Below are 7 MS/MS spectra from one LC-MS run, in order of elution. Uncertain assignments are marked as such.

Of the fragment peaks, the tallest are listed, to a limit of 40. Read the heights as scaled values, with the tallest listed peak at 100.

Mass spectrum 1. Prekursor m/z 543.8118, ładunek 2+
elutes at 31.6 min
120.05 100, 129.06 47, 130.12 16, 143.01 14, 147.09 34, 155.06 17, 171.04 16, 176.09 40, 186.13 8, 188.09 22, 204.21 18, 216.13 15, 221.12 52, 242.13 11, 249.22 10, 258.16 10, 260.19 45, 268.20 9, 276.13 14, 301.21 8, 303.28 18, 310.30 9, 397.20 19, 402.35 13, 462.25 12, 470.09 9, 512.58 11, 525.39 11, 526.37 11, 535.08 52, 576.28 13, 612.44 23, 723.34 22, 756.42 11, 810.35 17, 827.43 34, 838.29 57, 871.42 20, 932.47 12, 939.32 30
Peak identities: y1-H2O+ = 129.06; y1+ = 147.09; b1+ = 155.06; y2-H2O+ = 242.13; y2+ = 260.19; b4-NH3+ = 397.20; precursor-H2O++ = 535.08; y7-H2O+ = 756.42; b8-NH3+ = 810.35; b8+ = 827.43; y9+ = 932.47
Call: (+26)-KGTTLQGDLK - very weak, 35%

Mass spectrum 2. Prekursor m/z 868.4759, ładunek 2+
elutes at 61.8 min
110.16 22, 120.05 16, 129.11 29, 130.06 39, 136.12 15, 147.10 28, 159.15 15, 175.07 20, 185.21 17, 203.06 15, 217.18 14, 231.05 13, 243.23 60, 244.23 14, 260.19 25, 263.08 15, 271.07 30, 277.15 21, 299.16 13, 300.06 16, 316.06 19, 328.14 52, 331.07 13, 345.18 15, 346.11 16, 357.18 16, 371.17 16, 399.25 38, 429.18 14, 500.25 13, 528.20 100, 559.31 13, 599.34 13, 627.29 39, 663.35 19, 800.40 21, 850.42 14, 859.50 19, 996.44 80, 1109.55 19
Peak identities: H immonium = 110.16; y1-H2O+ = 129.11; y1-NH3+ = 130.06; y1+ = 147.10; a2+ = 243.23; y2+ = 260.19; b2+ = 271.07; a3+ = 300.06; b3+ = 328.14; a4+ = 371.17; b4+ = 399.25; a5+ = 500.25; b5+ = 528.20; y6-NH3+ = 559.31; a6+ = 599.34; b6+ = 627.29; y7+ = 663.35; y8+ = 800.40; precursor-H2O++ = 859.50; y10+ = 996.44; y11+ = 1109.55
Call: (+26)-LMGAEVIPVHSGSATLK - strong, 90%

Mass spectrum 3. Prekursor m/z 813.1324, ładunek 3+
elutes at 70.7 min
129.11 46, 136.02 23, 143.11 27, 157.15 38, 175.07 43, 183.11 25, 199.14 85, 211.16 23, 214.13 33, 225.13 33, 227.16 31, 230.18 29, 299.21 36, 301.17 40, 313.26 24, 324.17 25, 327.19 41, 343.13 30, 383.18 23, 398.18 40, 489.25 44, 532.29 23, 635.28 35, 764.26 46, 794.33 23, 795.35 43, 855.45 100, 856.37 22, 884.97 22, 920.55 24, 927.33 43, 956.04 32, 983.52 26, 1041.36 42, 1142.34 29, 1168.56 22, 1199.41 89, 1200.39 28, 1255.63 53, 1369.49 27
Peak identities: y1-H2O+ = 157.15; y1+ = 175.07; a2+ = 199.14; b2+ = 227.16; b3-H2O+ = 324.17; y4+ = 532.29; b13++ = 635.28; y7+ = 855.45; y7+ 13C = 856.37; y16++ = 884.97; y17++ = 920.55; y18++ = 956.04; y8+ = 983.52; y10+ = 1168.56; y11+ = 1255.63
Call: LLDNAAADLTAISGQKPLITK(cam)AR - very weak, 35%

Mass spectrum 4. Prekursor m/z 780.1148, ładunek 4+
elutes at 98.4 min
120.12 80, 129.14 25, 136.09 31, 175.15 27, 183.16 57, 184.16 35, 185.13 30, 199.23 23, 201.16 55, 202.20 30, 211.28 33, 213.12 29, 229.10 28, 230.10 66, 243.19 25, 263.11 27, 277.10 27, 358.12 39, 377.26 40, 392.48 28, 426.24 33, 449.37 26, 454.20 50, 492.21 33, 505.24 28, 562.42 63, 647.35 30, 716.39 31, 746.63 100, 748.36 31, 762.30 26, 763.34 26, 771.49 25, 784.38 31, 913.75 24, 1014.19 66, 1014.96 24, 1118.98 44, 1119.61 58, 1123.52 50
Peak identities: F immonium = 120.12; y1+ = 175.15; b2-NH3+ = 213.12; b2+ = 230.10; b3+ = 377.26; y7++ = 449.37; b4+ = 492.21; y9++ = 562.42; y5+ = 647.35; y18+++ or b12-H2O++ = 746.63; y12++ = 748.36; y6+ = 784.38; y16++ = 1014.19; y18++ = 1118.98; y9+ = 1123.52
Call: NDFDLEM(ox)PIAEW(diox)LDKEPELHEETLR - strong, 85%

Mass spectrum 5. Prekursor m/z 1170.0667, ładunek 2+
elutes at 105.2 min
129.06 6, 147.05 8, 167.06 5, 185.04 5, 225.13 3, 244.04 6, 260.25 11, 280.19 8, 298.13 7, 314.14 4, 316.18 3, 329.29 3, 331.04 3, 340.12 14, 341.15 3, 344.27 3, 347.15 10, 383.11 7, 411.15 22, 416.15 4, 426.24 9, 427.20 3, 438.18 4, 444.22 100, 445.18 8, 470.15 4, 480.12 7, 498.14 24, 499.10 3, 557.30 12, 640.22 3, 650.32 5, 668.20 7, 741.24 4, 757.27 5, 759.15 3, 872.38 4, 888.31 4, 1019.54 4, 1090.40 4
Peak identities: y1-H2O+ = 129.06; y1+ = 147.05; b2+ = 225.13; y2+ = 260.25; b3+ = 340.12; y3+ = 347.15; a4+ = 383.11; b4+ = 411.15; y4-H2O+ = 426.24; y4+ = 444.22; y4+ 13C = 445.18; a5+ = 470.15; b5-H2O+ = 480.12; b5+ = 498.14; b5+ 13C = 499.10; y5+ = 557.30; b6-H2O+ = 640.22; b7-H2O+ = 741.24; b7+ = 759.15; y8+ = 872.38; b8-H2O+ = 888.31; y9+ = 1019.54
Call: (pyro)-EIDASC(cam)TFTNQAFDSLIPSLK - moderate, 75%

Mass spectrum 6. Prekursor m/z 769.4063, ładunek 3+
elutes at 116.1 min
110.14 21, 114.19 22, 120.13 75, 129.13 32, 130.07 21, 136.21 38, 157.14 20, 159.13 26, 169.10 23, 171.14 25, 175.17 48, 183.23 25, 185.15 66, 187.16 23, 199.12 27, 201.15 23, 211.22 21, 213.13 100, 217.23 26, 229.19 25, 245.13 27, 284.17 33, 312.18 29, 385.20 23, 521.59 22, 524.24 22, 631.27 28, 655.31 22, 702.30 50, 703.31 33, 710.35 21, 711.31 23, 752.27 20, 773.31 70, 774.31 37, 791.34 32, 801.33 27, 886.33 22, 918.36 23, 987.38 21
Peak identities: H immonium = 110.14; y1+ = 175.17; a2+ = 185.15; b2+ = 213.13; a3+ = 284.17; b3+ = 312.18; y3-H2O+ or a4+ = 385.20; b5-H2O+ = 524.24; y5+ = 631.27; b6+ = 655.31; y6+ = 702.30; b13++ = 711.31; y7+ = 773.31; y7+ 13C = 774.31; y14++ = 791.34; y8+ or b17-H2O++ = 886.33; y9+ = 987.38
Call: (ac)-VAVTELAHIVDETLAANNLDR - strong, 90%

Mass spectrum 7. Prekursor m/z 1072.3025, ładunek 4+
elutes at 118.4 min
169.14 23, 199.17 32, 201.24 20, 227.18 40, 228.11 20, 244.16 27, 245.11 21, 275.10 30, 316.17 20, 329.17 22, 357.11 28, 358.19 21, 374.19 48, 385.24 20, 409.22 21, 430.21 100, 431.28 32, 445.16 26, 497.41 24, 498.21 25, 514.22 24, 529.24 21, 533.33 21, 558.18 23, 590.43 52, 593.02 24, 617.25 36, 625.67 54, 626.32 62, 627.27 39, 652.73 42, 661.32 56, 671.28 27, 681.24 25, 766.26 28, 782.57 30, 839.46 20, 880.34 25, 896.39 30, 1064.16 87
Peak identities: y2-H2O+ = 244.16; b2+ = 275.10; y3-NH3+ = 316.17; y6++ = 329.17; b3-H2O+ = 385.24; y4+ = 430.21; y4+ 13C = 431.28; b8++ = 498.21; y5+ = 529.24; b9++ = 533.33; b10++ = 590.43; b11++ = 625.67; b12++ = 661.32; b6+ = 766.26; b14++ = 782.57; b15++ = 839.46; b7+ = 880.34; b16++ = 896.39
Call: HHQTYVNNANAALENLPEFASLPVEELITK(cam)LDQVPADK - very weak, 35%

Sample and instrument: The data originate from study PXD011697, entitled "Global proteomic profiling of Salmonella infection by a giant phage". Origin (species): Salmonella phage SPN3US. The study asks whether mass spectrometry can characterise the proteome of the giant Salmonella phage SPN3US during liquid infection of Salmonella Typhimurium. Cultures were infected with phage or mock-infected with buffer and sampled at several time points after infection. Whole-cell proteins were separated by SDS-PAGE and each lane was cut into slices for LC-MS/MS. Sample conditions: material: cells; medium: M9CA medium with glucose. Peptides were generated by digestion with trypsin. Run on Orbitrap Fusion Lumos. Low-resolution MS/MS; allow 0.5 m/z on fragment masses.